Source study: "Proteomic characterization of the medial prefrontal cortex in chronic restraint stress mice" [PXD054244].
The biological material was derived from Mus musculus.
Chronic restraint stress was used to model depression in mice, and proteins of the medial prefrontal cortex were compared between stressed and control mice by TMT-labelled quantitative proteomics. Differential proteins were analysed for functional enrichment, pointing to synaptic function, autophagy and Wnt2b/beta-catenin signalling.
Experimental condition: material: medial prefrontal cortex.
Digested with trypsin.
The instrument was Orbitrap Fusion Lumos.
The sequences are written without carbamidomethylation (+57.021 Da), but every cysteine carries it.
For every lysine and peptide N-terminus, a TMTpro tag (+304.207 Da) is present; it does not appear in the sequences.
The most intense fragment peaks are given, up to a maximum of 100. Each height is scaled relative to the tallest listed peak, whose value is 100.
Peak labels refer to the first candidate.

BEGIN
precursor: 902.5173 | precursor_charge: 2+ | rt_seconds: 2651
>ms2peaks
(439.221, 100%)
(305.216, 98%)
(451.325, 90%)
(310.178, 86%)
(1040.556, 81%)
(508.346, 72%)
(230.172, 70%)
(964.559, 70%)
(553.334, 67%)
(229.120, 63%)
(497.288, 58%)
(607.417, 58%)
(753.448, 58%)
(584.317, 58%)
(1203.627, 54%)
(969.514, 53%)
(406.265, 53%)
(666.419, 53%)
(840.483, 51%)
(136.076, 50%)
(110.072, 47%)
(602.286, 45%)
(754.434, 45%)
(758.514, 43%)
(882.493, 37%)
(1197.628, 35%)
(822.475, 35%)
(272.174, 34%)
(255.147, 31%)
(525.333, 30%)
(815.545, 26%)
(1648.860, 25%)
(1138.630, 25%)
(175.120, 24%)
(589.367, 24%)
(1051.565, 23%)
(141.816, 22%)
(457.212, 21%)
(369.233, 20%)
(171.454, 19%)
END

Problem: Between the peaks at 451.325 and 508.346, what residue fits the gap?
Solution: The spacing of 57.021 matches glycine (G), whose residue mass is 57.021.

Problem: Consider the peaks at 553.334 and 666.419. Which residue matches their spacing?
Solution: The residue matching the gap of 113.085 is leucine or isoleucine (L/I), residue mass 113.084.

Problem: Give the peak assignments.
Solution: 451.33 [y1+] | 508.35 [y2+] | 607.42 [y3+] | 964.56 [y6+] | 1138.63 [y8+] | 406.27 [b1+] | 553.33 [b2+] | 666.42 [b3+] | 753.45 [b4+] | 840.48 [b5+] | 1197.63 [b8+] | 822.48 [b5-H2O+] | 525.33 [a2+] | 305.22 [whole tag]

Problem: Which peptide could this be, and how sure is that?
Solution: TFLSSPMEVGK (99%)

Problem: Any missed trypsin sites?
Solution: Zero.

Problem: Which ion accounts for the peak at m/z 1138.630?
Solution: Peak at m/z 1138.630, assigned y8+: the last 8 residues (SSPMEVGK), charge 1+.

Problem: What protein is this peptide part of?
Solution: Rap guanine nucleotide exchange factor 2 (Rapgef2, Q8CHG7), residues 304 to 314.

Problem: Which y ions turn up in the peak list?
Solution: y1, y2, y3, y6 and y8.